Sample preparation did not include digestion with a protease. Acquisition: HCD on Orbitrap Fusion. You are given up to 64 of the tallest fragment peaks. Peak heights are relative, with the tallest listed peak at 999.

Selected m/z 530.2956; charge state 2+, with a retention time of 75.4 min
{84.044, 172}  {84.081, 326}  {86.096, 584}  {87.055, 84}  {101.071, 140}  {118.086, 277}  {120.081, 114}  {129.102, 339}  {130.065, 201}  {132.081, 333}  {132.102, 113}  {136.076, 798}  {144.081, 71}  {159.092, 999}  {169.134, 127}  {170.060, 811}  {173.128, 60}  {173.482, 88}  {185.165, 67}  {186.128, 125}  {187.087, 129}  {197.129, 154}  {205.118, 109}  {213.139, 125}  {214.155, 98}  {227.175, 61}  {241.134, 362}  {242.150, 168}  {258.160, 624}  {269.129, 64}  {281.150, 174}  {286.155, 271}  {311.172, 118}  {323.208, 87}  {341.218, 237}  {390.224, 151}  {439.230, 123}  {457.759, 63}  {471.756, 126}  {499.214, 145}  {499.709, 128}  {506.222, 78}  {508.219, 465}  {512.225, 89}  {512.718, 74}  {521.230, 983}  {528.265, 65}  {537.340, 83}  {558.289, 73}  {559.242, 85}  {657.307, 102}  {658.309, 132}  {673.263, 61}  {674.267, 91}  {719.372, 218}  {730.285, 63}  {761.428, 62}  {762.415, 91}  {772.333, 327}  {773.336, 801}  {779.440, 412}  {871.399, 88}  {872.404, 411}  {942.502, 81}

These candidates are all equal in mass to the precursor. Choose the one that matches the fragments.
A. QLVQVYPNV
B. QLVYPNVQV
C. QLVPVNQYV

Option C.

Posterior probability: 0.99
Assigned peaks: y1 at 118.086 | y2 at 281.150 | y6 at 719.372 | b2 at 242.150 | b3 at 341.218 | b5 at 537.340 | b7 at 779.440 | b8 at 942.502 | y4-NH3 at 506.222 | b3-H2O at 323.208 | b7-H2O at 761.428 | b7-NH3 at 762.415 | a1 at 101.071 | a2 at 214.155 | internal PVN at 311.172 | internal PVNQ at 439.230 | imm. Q-NH3 at 84.044 | imm. L/I at 86.096 | imm. N at 87.055 | imm. Y at 136.076